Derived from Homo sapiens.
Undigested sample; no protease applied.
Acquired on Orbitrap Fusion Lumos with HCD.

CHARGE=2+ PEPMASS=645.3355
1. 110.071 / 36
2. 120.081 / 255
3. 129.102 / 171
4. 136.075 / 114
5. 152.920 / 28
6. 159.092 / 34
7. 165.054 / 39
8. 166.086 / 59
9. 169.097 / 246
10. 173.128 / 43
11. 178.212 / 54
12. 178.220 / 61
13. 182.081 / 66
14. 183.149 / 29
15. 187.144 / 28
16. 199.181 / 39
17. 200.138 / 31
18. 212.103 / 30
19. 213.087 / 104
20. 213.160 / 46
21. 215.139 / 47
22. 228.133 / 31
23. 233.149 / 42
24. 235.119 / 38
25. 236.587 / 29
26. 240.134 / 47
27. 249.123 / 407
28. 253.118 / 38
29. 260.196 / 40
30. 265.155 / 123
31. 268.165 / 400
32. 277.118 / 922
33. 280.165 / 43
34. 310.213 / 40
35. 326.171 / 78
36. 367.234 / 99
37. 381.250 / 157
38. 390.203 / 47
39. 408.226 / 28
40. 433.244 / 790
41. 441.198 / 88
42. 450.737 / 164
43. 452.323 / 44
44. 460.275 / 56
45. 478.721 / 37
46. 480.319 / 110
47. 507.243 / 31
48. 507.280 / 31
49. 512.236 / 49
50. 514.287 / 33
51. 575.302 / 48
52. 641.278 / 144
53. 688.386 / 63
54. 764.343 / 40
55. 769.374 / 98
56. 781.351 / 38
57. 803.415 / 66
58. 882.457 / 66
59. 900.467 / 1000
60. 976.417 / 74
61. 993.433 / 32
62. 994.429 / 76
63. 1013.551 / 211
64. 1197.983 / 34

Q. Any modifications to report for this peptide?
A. No modifications to list.

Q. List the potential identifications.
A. FEIPDIDAEKL [99%]

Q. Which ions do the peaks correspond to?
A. 260.196 y2 +KL, 460.275 y4 +AE, 575.302 y5 +D, 688.386 y6 +I, 803.415 y7 +D, 900.467 y8 +P, 450.737 y8(2+), 1013.551 y9 +I, 507.280 y9(2+), 277.118 b2 +FE, 390.203 b3 +I, 882.457 y8-H2O, 249.123 a2, 213.087 internal PD, 326.171 internal IPD, 441.198 internal PDID, 512.236 internal PDIDA, 641.278 internal PDIDAE, 120.081 immonium F

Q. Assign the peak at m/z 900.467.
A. Identity of m/z 900.467: y8 - the last 8 residues (PDIDAEKL), charge 1+.

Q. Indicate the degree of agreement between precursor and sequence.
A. The deviation from the calculated m/z of 645.3348 is +1.1 ppm.

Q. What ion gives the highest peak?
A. At m/z 900.467: y8, corresponding to the last 8 residues (PDIDAEKL), charge 1+.